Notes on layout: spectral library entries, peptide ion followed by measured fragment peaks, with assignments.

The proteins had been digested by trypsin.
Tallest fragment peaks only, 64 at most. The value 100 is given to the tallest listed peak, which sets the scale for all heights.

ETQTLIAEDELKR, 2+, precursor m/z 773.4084
84.091  24%
86.106  17%
101.080  29%
129.112  14%
175.126  35%
184.116  18%
185.102  23%
187.158  18%
194.106  17%
195.083  55%
197.137  24%
202.127  15%
212.115  38%
213.096  55%
226.126  29%
227.183  20%
230.124  38%
244.138  23%
280.174  17%
297.124  20%
311.177  12%
313.154  27%
314.178  12%
315.143  21%
323.147  20%
331.169  14% <a3>
341.161  43%
363.134  12%
409.219  15%
417.250  17%
424.186  40%
424.209  40%
429.190  17%
442.200  49% <b4-18>
444.204  22%
468.262  16%
509.259  14%
527.270  15%
528.287  14%
528.310  17% <y4-17>
537.273  23%
545.341  71% <y4>
545.362  61%
555.279  23% <b5-18>
557.296  26%
660.350  26%
660.384  26% <y5>
771.390  14% <y6-18>
789.418  43% <y6>
843.420  32% <y7-17>
860.429  62%
860.457  100% <y7>
860.488  50%
973.480  29%
973.515  85%
973.544  68% <y8>
973.571  35%
1086.568  29%
1086.606  38% <y9>
1086.645  38%
1143.644  16%
1187.610  17%
1187.664  43% <y10>
1187.751  14%
Probability correct: 99%

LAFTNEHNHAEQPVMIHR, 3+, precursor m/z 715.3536
84.090  24%
86.107  61%
110.080  100%
120.091  93%
136.085  30%
155.101  24%
157.143  24%
169.144  20%
175.130  27%
176.121  34%
185.136  24%
185.168  30%
185.182  20%
191.124  30%
197.145  27%
207.100  24%
213.170  34%
216.103  24%
221.132  30%
235.125  24%
240.133  21%
248.168  20%
251.162  25%
252.117  72%
295.158  44%
312.182  30% <y2>
312.198  24%
328.181  24% <y5^2>
335.149  24%
345.131  19%
362.215  31%
363.165  20% <internal FTN>
381.150  31% <internal NEH>
384.194  24%
391.172  21%
425.265  51% <y3>
482.203  36%
556.304  57% <y4>
564.286  25%
582.279  24%
582.312  20%
606.275  24%
615.217  19%
655.366  45% <y5>
700.299  21%
717.308  19%
735.388  34% <y6-17>
738.406  21%
752.383  44%
752.414  58% <y6>
752.438  55%
752.464  30%
863.445  35% <y7-17>
880.475  27% <y7>
896.453  25%
980.445  20% <y16^2>
1009.485  24%
1009.536  37% <y8>
1015.949  20%
1054.507  26%
1080.546  41% <y9>
1217.539  20%
1217.605  34% <y10>
1331.638  24% <y11>
Probability correct: 99%

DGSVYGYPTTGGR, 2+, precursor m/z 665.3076
86.106  12%
136.083  18%
173.064  21%
175.129  19%
214.093  14%
215.125  10%
224.075  18%
226.126  12%
232.105  13%
235.152  15%
242.082  57% <b3-18>
242.096  12%
247.153  10%
254.125  10%
260.092  45% <b3>
260.105  14%
263.127  13%
272.148  12%
282.154  12%
289.168  16%
299.138  11%
313.159  16%
320.169  9%
324.125  8%
336.133  14%
341.159  13%
359.166  8%
360.112  12%
360.138  16%
373.191  21%
373.241  9%
378.138  18%
390.214  10% <y4>
431.222  9%
491.279  6%
492.266  8%
526.270  6%
528.290  10%
533.236  6%
536.242  6%
544.294  9%
554.253  8%
571.287  22% <y6-17>
571.327  8%
588.312  100% <y6>
696.339  6%
751.364  40% <y7>
790.384  9% <y8-18>
791.352  9%
808.366  33%
808.378  27%
808.393  37% <y8>
808.403  22%
808.416  37%
808.441  10%
909.388  5%
927.441  12%
953.377  4%
971.408  18%
971.437  53%
971.460  67% <y9>
971.491  16%
971.506  14%
1070.503  8%
Probability correct: 99%

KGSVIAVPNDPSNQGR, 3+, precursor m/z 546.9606
84.089  9%
86.104  6%
112.093  4%
158.102  6%
175.127  10%
212.112  14%
229.134  6%
232.148  6%
246.151  4%
246.164  16%
249.168  4%
257.171  4%
270.112  4%
273.159  4% <b3>
277.163  4%
310.106  6%
310.122  4%
312.134  9%
327.139  25%
329.157  13%
344.231  6%
360.213  5%
372.232  9%
425.210  4%
443.266  5%
457.220  5% <y4-17>
457.323  6%
467.299  4% <b5-18>
474.246  15% <y4>
485.302  6% <b5>
485.327  4%
528.344  6%
538.287  7%
543.258  5% <y5-18>
556.348  28% <b6>
560.274  4%
560.298  4%
561.273  40% <y5>
571.246  4%
577.302  5%
588.269  5%
605.299  8%
627.421  8% <a7>
640.308  10% <y6-18>
640.333  6% <b13^2>
641.288  7% <y6-17>
651.356  4%
655.399  18%
655.424  17% <b7>
657.339  11%
658.319  100% <y6>
658.349  39%
690.395  6%
718.381  5% <y14-18^2>
764.445  4%
819.420  8%
830.400  4%
847.402  4%
847.424  7%
847.446  4%
887.398  4% <y8>
918.453  4%
936.485  5%
984.448  4% <y9>
Probability correct: 99%

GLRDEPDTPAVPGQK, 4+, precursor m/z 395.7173
84.053  44%
84.091  56%
86.104  69%
110.080  62%
129.076  21%
129.110  33%
130.101  35%
133.051  20%
141.113  23%
143.122  29% <a2>
147.123  24%
175.129  41%
176.130  21%
197.138  37%
213.091  29%
215.147  41%
246.125  29%
246.141  23%
251.162  26%
253.169  27%
258.159  21%
283.140  21%
283.157  19%
284.102  16%
284.154  16%
288.212  29%
290.173  16%
301.164  24%
310.187  18% <b3-17>
315.206  15%
327.225  14%
332.197  26% <y3>
345.235  15%
370.264  19%
382.171  16%
412.225  15% <y4-17>
425.215  14% <b4-17>
429.229  23%
429.253  83% <y4>
442.236  14% <b4>
442.254  39%
448.240  65% <y9-17^2>
449.222  17%
449.242  81%
449.260  14%
455.263  17%
509.253  19%
543.289  51%
543.321  25%
547.309  33%
548.310  85%
549.290  22%
571.273  41%
571.291  17% <b5>
571.307  27%
668.343  19% <b6>
711.370  31%
783.356  100% <b7>
783.382  33%
840.381  19%
841.361  15%
866.383  56% <b8-18>
866.433  25%
884.404  46% <b8>
Probability correct: 90%